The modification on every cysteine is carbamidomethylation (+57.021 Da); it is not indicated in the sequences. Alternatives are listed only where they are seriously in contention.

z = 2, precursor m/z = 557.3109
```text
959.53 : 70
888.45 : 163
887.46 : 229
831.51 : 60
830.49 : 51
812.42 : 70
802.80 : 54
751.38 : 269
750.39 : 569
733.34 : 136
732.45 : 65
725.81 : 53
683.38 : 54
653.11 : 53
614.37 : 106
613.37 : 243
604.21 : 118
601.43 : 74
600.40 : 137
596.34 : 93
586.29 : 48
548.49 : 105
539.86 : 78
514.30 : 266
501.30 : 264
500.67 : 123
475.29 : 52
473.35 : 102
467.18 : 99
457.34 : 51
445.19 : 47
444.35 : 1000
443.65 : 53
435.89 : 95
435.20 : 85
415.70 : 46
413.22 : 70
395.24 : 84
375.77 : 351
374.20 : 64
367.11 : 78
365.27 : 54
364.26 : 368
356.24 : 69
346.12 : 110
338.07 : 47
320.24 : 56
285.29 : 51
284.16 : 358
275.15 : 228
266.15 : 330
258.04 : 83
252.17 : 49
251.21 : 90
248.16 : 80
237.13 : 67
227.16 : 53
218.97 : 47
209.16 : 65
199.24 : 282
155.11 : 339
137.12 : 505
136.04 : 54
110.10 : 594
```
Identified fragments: 155.11 [y(1)+], 284.16 [y(2)+], 413.22 [y(3)+], 514.30 [y(4)+], 613.37 [y(5)+], 750.39 [y(6)+], 375.77 [y(6)++], 887.46 [y(7)+], 444.35 [y(7)++], 227.16 [b(2)+], 364.26 [b(3)+], 501.30 [b(4)+], 251.21 [b(4)++], 600.40 [b(5)+], 830.49 [b(7)+], 959.53 [b(8)+], 137.12 [y(1)-H2O+], 266.15 [y(2)-H2O+], 395.24 [y(3)-H2O+], 596.34 [y(5)-NH3+], 732.45 [y(6)-H2O+], 733.34 [y(6)-NH3+], 435.20 [y(7)-H2O++], 209.16 [b(2)-H2O+], 346.12 [b(3)-H2O+], 683.38 [b(6)-H2O+], 812.42 [b(7)-H2O+], 199.24 [a(2)+], 473.35 [a(4)+], 548.49 [parent-H2O++], 110.10 [imm(H)], 365.27 [b(3)+ iso1], 614.37 [y(5)+ iso1], 751.38 [y(6)+ iso1], 888.45 [y(7)+ iso1]
Best hit: LLHHVTEEK(+8)
ID confidence: high
Chemical formula: C43[13C]6H80N12[15N]2O15 | Calculated monoisotopic mass: 1112.6070 Da | Explained intensity: 79% | Bonds covered: 7 of 8 | Species: Homo sapiens | Neutral mass: 1112.607 Da | Order taken from the database: none

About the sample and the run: Sampled organism(s): Homo sapiens. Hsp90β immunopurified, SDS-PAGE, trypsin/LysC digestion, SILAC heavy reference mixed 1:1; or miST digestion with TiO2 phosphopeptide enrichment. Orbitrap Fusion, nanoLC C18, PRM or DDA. Acquisition instrument: Orbitrap Fusion. Fragment tolerance: 0.5 m/z.